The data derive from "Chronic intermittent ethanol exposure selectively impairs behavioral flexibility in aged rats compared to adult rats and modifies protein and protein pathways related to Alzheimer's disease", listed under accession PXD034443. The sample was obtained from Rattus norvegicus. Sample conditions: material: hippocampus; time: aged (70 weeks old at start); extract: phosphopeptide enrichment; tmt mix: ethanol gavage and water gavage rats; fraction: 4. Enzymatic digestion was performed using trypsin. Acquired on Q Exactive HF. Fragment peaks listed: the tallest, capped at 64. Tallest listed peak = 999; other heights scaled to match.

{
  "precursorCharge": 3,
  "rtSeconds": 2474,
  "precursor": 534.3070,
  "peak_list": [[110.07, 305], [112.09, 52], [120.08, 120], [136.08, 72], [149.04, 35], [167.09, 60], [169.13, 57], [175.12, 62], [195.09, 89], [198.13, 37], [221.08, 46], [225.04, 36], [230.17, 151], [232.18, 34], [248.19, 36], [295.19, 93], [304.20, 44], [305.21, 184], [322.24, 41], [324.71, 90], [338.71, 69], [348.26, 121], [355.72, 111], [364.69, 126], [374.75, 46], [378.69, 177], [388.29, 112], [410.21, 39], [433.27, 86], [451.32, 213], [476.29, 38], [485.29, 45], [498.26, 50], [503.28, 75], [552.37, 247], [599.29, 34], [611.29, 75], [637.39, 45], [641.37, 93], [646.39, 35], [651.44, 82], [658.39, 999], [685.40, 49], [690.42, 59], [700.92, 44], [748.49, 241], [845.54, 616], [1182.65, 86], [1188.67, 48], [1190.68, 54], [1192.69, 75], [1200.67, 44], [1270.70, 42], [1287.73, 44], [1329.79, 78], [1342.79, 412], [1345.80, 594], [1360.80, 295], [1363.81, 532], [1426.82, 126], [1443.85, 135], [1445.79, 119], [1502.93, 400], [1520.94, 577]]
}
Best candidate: (+304.21)-QRS(+79.97)PPVTK(+304.21)
ID confidence: high
PTMs: a TMTpro tag on the N-terminus, phosphorylation on S3 and a TMTpro tag on K8
Chemical formula: C55[13C]14H120N15[15N]4O21P
Precursor error: -0.2 ppm
From protein: Serine and arginine repetitive matrix 1 (Srrm1, F7FND9)
Protein positions: 661-668
Protein's organism: Rattus norvegicus
Neutral mass: 1599.899 Da
Residues the ladder does not order: none
Fragment assignments:
m/z 451.32: y1 +K(+304.21)
m/z 552.37: y2 +T
m/z 651.44: y3 +V
m/z 748.49: y4 +P
m/z 374.75: y4++
m/z 845.54: y5 +P
m/z 433.27: b1 +(+304.21)-Q
m/z 295.19: b2++ +R
m/z 378.69: b3++ +S(+79.97)
m/z 498.26: y6-NH3++
m/z 658.39: b3-H3PO4
m/z 476.29: b6-H3PO4++
m/z 112.09: imm(R-NH3)
m/z 305.21: intact tag